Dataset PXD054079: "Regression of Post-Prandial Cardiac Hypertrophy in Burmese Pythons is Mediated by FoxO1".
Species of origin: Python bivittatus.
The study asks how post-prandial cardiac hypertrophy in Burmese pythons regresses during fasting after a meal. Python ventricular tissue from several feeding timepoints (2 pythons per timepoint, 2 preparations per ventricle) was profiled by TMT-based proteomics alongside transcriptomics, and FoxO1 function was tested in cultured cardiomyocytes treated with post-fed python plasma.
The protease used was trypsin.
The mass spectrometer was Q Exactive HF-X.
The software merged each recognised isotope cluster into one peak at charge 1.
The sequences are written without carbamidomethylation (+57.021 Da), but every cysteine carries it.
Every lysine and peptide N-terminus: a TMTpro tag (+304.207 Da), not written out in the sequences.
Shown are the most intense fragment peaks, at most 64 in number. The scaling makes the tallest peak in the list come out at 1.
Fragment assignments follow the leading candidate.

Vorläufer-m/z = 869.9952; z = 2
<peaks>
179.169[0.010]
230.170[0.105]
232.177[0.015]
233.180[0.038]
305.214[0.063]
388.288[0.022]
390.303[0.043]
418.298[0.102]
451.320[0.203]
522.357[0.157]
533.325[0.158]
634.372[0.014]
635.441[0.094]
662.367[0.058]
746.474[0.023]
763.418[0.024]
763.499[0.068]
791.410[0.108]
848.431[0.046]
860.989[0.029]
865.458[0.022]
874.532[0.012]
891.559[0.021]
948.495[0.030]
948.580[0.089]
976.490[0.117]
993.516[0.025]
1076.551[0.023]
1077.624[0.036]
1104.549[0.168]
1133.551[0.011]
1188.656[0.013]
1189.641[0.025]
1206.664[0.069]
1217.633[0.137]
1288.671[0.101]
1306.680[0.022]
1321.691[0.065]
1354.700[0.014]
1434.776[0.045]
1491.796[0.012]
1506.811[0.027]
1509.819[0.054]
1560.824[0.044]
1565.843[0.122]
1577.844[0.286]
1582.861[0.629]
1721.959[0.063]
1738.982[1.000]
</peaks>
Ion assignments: 451.320 is y(1)+ +K, 522.357 is y(2)+ +A, 635.441 is y(3)+ +L, 763.499 is y(4)+ +Q, 891.559 is y(5)+ +Q, 948.580 is y(6)+ +G, 1077.624 is y(7)+ +E, 1206.664 is y(8)+ +E, 1321.691 is y(9)+ +D, 418.298 is b(1)+ +L, 533.325 is b(2)+ +D, 662.367 is b(3)+ +E, 791.410 is b(4)+ +E, 848.431 is b(5)+ +G, 976.490 is b(6)+ +Q, 1104.549 is b(7)+ +Q, 1217.633 is b(8)+ +L, 1288.671 is b(9)+ +A, 746.474 is y(4)-NH3+, 874.532 is y(5)-NH3+, 1188.656 is y(8)-H2O+, 1189.641 is y(8)-NH3+, 390.303 is a(1)+, 634.372 is a(3)+, 763.418 is a(4)+, 948.495 is a(6)+, 1076.551 is a(7)+, 860.989 is precursor-H2O++, 1738.982 is precursor+, 305.214 is intact tag
Possible peptides:
- LDEEGQQLAK (99%)
Modifications: only the fixed ones
Molecular formula: C63[13C]14H129N15[15N]4O25
Mass error: +0.0 ppm
Matched intensity: 66%
Bond coverage: 9 of 9
From protein: Spectrin beta chain, erythrocytic-like (LOC103067093, A0A9F2WA83)
Residues: 1053-1062
Protein's organism: Python bivittatus
Precursor neutral mass: 1737.976 Da